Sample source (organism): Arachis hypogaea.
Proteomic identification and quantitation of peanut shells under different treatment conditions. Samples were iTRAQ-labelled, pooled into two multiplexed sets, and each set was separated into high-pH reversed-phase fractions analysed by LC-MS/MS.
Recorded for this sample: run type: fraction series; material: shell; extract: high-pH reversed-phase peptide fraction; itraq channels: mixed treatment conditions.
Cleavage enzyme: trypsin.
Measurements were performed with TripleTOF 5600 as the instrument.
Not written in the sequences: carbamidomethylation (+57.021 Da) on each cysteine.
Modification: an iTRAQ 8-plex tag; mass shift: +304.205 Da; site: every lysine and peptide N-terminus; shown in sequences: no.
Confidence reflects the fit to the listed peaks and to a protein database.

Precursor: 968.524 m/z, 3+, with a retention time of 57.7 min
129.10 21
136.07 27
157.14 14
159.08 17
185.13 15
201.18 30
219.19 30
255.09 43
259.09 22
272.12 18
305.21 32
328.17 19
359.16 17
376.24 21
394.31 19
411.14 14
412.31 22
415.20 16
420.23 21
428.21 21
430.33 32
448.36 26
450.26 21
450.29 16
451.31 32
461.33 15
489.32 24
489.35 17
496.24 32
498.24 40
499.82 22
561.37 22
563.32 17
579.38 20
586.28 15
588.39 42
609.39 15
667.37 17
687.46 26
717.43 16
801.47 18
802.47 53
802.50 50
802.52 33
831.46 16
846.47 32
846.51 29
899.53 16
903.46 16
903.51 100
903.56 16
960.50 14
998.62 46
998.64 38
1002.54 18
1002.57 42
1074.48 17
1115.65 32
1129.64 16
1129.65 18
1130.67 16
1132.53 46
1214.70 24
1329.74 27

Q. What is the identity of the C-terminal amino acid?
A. R, arginine.

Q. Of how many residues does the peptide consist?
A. The peptide is 26 residues long.

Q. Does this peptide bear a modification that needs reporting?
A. No modification to report.

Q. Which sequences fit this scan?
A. AIVVDPVMVSTSADVLVGPSVLAGFR, probability 99%

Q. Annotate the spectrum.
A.
563.32 y5
846.47 y8
903.51 y9
1002.57 y10
1115.65 y11
1214.70 y12
1329.74 y13
376.24 b1
588.39 b3
687.46 b4
802.50 b5
899.53 b6
998.62 b7
1129.65 b8
461.33 a2
305.21 intact tag